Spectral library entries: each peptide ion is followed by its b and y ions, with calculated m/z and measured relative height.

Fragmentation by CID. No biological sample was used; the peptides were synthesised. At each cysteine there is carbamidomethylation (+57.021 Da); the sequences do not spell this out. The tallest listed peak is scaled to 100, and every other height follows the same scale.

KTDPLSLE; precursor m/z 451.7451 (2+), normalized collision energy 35
148.060	36 = y1
230.150	5 = b2
261.145	41 = y2
321.676	2 = b6^2
345.177	26 = b3
348.177	28 = y3
378.219	3 = b7^2
442.230	88 = b4
461.261	1 = y4
555.314	44 = b5
558.313	25 = y5
642.346	55 = b6
673.340	9 = y6
755.430	100 = b7

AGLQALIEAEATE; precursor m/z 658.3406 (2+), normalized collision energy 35
242.150	15 = b3
249.108	6 = y2
320.145	6 = y3
370.208	6 = b4
441.246	12 = b5
449.188	11 = y4
520.225	20 = y5
554.330	52 = b6
649.268	100 = y6
667.414	57 = b7
762.352	46 = y7
796.456	22 = b8
867.493	15 = b9
875.436	5 = y8
946.473	8 = y9
996.536	20 = b10
1067.573	15 = b11
1074.531	51 = y10
1168.621	68 = b12

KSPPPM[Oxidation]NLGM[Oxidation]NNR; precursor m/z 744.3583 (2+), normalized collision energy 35
539.742	4 = y9^2
588.268	11 = y10^2
607.262	1 = y5
636.795	100 = y11^2
680.311	25 = y12^2
1078.477	2 = y9
1175.530	3 = y10
1272.582	1 = y11

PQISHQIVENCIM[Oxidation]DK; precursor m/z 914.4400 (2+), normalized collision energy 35
339.203	25 = b3
409.175	25 = y3
426.235	8 = b4
563.294	33 = b5
653.814	17 = b11^2
682.290	17 = y5
691.352	83 = b6
710.356	17 = b12^2
745.342	8 = y12^2
796.333	75 = y6
801.884	58 = y13^2
804.436	92 = b7
841.387	83 = b14^2
865.914	8 = y14^2
903.505	83 = b8
925.375	42 = y7
1024.444	100 = y8
1032.547	75 = b9
1137.528	92 = y9
1146.590	33 = b10
1265.586	42 = y10
1306.621	17 = b11
1402.645	42 = y11
1419.705	42 = b12
1489.677	50 = y12
1602.761	17 = y13

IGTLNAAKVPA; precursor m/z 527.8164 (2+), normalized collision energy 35
187.108	40 = y2
272.160	2 = b3
286.176	6 = y3
385.245	3 = b4
414.271	7 = y4
434.766	4 = b9^2
442.764	2 = y9^2
471.274	2 = y10^2
483.293	10 = b10^2
485.308	11 = y5
499.287	7 = b5
556.345	4 = y6
570.325	2 = b6
641.362	2 = b7
670.388	12 = y7
769.457	9 = b8
783.472	2 = y8
868.525	100 = b9
941.541	1 = y10

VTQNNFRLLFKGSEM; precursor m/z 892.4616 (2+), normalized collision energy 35
279.101	2 = y2
329.182	2 = b3
423.154	2 = y4
430.722	2 = b7^2
443.225	2 = b4
487.264	2 = b8^2
543.806	4 = b9^2
551.249	25 = y5
557.268	13 = b5
614.331	12 = y10^2
617.341	2 = b10^2
671.353	5 = y11^2
681.388	6 = b11^2
698.318	26 = y6
704.336	7 = b6
709.899	29 = b12^2
728.374	8 = y12^2
753.415	15 = b13^2
792.404	96 = y13^2
811.402	10 = y7
817.936	47 = b14^2
842.927	20 = y14^2
860.437	100 = b7
924.486	6 = y8
973.521	13 = b8
1080.587	10 = y9
1086.605	70 = b9
1227.655	6 = y10
1233.674	65 = b10
1341.698	4 = y11
1361.769	17 = b11
1418.790	1 = b12
1455.741	5 = y12
1505.822	1 = b13
1583.800	2 = y13

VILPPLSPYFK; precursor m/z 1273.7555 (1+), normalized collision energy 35
554.297	18 = y4
641.329	7 = y5
720.465	7 = b7
754.413	2 = y6
851.466	6 = y7
948.519	100 = y8
980.582	2 = b9
1061.603	19 = y9
1127.650	7 = b10

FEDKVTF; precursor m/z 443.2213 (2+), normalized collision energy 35
166.086	29 = y1
267.134	16 = y2
277.118	45 = b2
305.166	2 = y5^2
360.682	8 = b6^2
366.202	2 = y3
369.687	2 = y6^2
392.145	4 = b3
494.297	4 = y4
520.240	6 = b4
609.324	100 = y5
619.309	13 = b5
720.356	49 = b6
738.367	14 = y6